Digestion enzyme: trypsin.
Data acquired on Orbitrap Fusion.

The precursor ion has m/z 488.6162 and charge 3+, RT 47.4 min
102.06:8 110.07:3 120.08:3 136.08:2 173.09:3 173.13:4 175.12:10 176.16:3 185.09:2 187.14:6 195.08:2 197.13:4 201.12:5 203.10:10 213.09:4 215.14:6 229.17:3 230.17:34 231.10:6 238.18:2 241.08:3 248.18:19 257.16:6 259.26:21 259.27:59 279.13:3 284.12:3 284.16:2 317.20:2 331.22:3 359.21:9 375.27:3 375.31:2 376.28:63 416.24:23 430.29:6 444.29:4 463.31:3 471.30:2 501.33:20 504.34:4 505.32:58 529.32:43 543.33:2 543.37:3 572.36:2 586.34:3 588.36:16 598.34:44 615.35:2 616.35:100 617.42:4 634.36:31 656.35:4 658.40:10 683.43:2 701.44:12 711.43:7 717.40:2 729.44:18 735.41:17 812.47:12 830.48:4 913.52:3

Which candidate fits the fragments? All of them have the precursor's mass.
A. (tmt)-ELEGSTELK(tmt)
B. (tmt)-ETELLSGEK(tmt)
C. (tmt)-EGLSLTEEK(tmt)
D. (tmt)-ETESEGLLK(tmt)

C

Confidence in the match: 99%
Annotated peaks:
616.35,b4
376.28,y1
505.32,y2
598.34,b4-H2O
529.32,b3
230.17,whole tag
634.36,y3
416.24,b2
501.33,a3
729.44,b5
735.41,y4
588.36,a4
701.44,a5
812.47,b6-H2O
203.10,internal TE-CO
359.21,b1
102.06,imm E
711.43,b5-H2O
231.10,internal TE
215.14,internal LT
187.14,internal LT-CO
201.12,internal LS
830.48,b6
197.13,internal LT-H2O
213.09,internal TE-H2O
173.13,internal LS-CO
331.22,a1
717.40,y4-H2O